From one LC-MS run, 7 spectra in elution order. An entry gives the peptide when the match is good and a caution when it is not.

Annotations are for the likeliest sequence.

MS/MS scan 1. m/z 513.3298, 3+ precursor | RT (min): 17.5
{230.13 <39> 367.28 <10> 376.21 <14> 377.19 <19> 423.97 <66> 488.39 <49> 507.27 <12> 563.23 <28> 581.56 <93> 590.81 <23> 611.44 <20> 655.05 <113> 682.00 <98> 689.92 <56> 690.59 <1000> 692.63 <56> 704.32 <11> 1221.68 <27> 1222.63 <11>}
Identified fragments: y1 (376.21); y3++ (423.97); y4++ (488.39); y6++ (581.56); b1 (377.19); b3 (563.23)
Candidates, best first:
1. [+229.1629]-FGEELK[+229.1629]K[+229.1629]	90%
Error: +12.4 ppm; Matched intensity: 15%; Precursor neutral mass: 1536.968 Da

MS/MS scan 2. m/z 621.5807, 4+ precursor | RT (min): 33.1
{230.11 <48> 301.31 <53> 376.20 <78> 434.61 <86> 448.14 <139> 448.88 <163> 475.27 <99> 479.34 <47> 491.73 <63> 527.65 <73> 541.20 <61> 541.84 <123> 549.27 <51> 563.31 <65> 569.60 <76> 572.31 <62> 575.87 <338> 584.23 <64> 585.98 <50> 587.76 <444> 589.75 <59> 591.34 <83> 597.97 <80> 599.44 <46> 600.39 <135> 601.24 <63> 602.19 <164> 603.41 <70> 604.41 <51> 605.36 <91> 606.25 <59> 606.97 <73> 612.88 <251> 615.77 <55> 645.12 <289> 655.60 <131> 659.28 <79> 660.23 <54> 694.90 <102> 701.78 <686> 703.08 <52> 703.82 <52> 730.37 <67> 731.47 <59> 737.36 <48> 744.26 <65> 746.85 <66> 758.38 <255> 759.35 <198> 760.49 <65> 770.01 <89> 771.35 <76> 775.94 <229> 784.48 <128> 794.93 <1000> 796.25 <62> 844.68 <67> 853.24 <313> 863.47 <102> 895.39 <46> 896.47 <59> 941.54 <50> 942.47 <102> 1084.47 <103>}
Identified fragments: y5 (600.39); y8++ (587.76); y9++ (645.12); y10++ (701.78); y12+++ (575.87); b3 (602.19); b4 (659.28); b5 (758.38); b6 (895.39); b6++ (448.14); b8++ (597.97); b9++ (655.60); b12++ (942.47); b3-H2O (584.23); y5 13C (601.24)
Candidates, best first:
1. [+229.1629]-GWEGVHWLDSEK[+229.1629]PEQAR as its M+1 isotope	30%
2. [+229.1629]-GWEGVHWLDSEK[+229.1629]PEQ[+0.9840]AR	20%
A deamidated peptide is hard to tell from a heavier isotope of the unmodified one.
Precursor neutral mass: 2482.294 Da (M+1 peak)

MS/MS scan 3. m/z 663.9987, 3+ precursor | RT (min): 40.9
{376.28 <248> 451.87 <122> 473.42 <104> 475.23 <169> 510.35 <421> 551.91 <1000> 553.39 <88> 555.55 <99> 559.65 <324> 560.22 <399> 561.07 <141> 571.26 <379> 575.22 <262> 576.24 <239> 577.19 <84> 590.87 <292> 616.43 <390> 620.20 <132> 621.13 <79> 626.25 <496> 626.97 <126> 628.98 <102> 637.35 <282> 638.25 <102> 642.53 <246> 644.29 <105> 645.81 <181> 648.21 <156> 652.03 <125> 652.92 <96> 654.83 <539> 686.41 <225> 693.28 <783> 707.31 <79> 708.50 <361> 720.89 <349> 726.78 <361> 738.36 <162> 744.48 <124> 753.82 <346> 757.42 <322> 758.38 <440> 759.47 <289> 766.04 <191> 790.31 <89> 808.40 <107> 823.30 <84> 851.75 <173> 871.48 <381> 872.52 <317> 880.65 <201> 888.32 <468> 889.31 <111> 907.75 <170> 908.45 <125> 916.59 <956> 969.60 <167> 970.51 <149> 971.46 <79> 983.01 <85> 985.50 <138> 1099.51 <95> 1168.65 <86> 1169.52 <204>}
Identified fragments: y1 (376.28); y2 (475.23); y5 (880.65); y7++ (551.91); y10++ (708.50); y11++ (766.04); y12++ (823.30); b3 (575.22); b6 (888.32); b11++ (758.38); b6 13C (889.31)
Candidates, best first:
1. [+229.1629]-DDDVVDAEFEEVK[+229.1629] with a sodium ion in place of a proton (+21.982 Da) (unlocalised)	90%
Precursor neutral mass: 1988.974 Da

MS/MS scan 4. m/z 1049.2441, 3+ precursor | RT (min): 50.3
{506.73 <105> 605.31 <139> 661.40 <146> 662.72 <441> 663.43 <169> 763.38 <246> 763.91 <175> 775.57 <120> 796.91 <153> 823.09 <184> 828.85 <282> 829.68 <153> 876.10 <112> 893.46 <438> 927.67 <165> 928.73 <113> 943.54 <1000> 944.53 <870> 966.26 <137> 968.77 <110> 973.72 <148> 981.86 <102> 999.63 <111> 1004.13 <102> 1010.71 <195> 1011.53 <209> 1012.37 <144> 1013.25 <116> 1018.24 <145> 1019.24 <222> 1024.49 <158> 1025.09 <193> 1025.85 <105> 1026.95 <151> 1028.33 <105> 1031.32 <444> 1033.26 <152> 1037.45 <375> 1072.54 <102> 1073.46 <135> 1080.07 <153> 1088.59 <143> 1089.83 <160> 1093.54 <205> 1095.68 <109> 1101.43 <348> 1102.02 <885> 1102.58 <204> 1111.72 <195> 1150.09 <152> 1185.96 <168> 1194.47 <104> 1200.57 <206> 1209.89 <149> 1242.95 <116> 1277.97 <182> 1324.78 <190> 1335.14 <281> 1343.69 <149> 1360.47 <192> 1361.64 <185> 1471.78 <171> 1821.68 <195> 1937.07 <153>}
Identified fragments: y4 (661.40); y5 (775.57); y7 (943.54); y8 (1072.54); y9 (1200.57); y10 (1360.47); y15 (1821.68); y16++ (968.77); y17++ (1018.24); b5 (1011.53); b7 (1209.89); b7++ (605.31); b8 (1324.78); b8++ (662.72); b11++ (763.38); b12++ (828.85); b13++ (893.46); b14++ (973.72); b15++ (1037.45); b16++ (1102.02); b18++ (1185.96); b19++ (1242.95); b21++ (1335.14); b5 13C (1012.37); y10 13C (1361.64)
Candidates, best first:
1. [+229.1629]-DK[+229.1629]PVIVVDGSGMQ[+0.9840]C[+57.0215]QEPANALTK[+229.1629]	60%
2. [+229.1629]-DK[+229.1629]PVIVVDGSGMQC[+57.0215]QEPANALTK[+229.1629] as its M+1 isotope	25%
A deamidated peptide is hard to tell from a heavier isotope of the unmodified one.
Precursor neutral mass: 3144.710 Da

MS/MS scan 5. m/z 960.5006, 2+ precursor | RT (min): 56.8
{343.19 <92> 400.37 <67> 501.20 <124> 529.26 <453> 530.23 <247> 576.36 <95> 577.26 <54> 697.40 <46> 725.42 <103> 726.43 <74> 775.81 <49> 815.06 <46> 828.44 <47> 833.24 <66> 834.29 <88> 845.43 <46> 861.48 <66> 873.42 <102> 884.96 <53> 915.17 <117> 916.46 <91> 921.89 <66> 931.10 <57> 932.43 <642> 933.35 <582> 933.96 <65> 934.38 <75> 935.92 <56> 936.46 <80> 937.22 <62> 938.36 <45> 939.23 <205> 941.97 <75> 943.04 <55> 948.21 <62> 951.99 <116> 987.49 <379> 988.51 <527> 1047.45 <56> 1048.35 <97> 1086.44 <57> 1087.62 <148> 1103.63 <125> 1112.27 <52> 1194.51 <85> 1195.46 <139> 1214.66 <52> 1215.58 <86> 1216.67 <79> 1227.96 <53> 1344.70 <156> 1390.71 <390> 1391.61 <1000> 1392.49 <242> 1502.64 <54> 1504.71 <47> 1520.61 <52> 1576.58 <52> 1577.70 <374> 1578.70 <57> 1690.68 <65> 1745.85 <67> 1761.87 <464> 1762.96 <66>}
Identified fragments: y4 (576.36); y6 (834.29); y7 (933.35); y8 (1048.35); y9 (1195.46); y11 (1391.61); y12 (1520.61); y13 (1577.70); b1 (343.19); b2 (400.37); b3 (529.26); b5 (725.42); b7 (987.49); b8 (1086.44); b9 (1215.58); b10 (1344.70); b11 (1504.71); b13 (1745.85); y7-NH3 (916.46); y12-H2O (1502.64); a3 (501.20); a5 (697.40); b9 13C (1216.67); y11 13C (1392.49); y13 13C (1578.70)
Candidates, best first:
1. [+229.1629]-LGEPVFDVQ[+0.9840]EC[+57.0215]QIR	55%
Precursor neutral mass: 1918.987 Da

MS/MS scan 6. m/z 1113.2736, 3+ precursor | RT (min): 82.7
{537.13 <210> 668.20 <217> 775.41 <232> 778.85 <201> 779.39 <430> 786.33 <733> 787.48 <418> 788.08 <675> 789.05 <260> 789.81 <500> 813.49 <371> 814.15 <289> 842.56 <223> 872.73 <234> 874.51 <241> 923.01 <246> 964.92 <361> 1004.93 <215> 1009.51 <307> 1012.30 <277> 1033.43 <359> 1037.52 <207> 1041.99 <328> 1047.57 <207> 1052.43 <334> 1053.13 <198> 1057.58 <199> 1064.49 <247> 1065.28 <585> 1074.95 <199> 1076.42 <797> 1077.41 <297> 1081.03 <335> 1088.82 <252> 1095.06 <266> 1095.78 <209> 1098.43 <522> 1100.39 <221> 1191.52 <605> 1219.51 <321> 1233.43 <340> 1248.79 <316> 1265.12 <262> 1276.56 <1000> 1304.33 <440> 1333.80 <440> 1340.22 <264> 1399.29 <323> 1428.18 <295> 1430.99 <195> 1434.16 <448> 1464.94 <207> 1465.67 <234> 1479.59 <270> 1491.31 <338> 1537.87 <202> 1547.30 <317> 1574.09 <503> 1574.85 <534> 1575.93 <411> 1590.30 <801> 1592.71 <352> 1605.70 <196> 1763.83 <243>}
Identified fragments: y6 (813.49); y8 (1009.51); y13 (1574.09); y15++ (872.73); y18++ (1052.43); b5 (786.33); b7 (1047.57); b9 (1233.43); b12 (1592.71); y14-H2O++ (814.15); y17+++ or b10++ (668.20)
Candidates, best first:
1. [+229.1629]-QLAEDNFGETEEVAPPTLRPVPPVSGK[+229.1629] as its M+2 isotope	85%
Matched intensity: 17%; Precursor neutral mass: 3336.799 Da (M+2 peak)

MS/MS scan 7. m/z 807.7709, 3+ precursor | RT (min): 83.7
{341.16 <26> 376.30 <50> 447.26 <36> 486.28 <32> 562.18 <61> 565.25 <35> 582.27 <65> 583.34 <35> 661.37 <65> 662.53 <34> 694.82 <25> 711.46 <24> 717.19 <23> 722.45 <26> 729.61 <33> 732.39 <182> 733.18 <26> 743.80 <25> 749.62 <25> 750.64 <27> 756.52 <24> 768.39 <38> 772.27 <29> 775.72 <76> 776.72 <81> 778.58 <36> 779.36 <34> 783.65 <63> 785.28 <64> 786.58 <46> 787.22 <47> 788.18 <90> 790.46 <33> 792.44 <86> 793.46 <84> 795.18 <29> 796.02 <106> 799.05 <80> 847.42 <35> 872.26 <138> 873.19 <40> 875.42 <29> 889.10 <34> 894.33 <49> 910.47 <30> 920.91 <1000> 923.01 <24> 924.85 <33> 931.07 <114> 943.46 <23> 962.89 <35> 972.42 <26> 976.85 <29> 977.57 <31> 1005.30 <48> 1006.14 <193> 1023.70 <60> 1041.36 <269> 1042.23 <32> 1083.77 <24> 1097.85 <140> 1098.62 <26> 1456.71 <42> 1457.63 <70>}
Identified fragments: y1 (376.30); y14++ (920.91); y17++ (1041.36); y18++ (1097.85); y18+++ (732.39); b3 (341.16); b6 (582.27); b19++ (1023.70); b16-H2O++ or y11-H2O++ (799.05); y13++ or b17++ (872.26)
Candidates, best first:
1. NIIAGLPGAEEGYTLDQFRK[+229.1629]	90%
Error: +0.3 ppm; Matched intensity: 45%; Precursor neutral mass: 2420.291 Da

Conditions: The analysed material came from Escherichia coli. Conditions of this sample: strain: DH5-alpha; material: cell lysate digest; medium: LB broth. Protein digestion was performed with trypsin. Setup: Orbitrap Fusion, CID. Fragments were measured at unit resolution, so match them within 0.5 m/z.